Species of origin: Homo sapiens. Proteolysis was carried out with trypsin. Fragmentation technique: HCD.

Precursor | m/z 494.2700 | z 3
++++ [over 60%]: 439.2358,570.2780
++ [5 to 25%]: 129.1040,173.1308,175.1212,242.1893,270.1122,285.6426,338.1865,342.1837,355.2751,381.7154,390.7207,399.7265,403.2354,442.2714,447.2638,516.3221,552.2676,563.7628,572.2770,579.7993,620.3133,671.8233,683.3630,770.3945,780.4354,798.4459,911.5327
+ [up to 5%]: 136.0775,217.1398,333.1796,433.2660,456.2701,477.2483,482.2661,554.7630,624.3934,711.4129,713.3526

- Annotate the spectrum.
  175.1212 y1 +R, 338.1865 y2 +Y, 439.2358 y3 +T, 570.2780 y4 +M, 285.6426 y4^2+, 683.3630 y5 +L, 342.1837 y5^2+, 770.3945 y6 +S, 620.3133 y11^2+, 242.1893 b2 +LK, 355.2751 b3 +L, 711.4129 b7, 798.4459 b8 +S, 399.7265 b8^2+, 911.5327 b9 +L, 456.2701 b9^2+, 552.2676 y4-H2O, 333.1796 y5-H2O^2+, 554.7630 y10-H2O^2+, 780.4354 b8-H2O, 390.7207 b8-H2O^2+, 447.2638 b9-H2O^2+, 270.1122 int. PGD, 136.0775 immonium Y

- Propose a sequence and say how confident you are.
  1) LKLPGDSSLMTYR | 0.98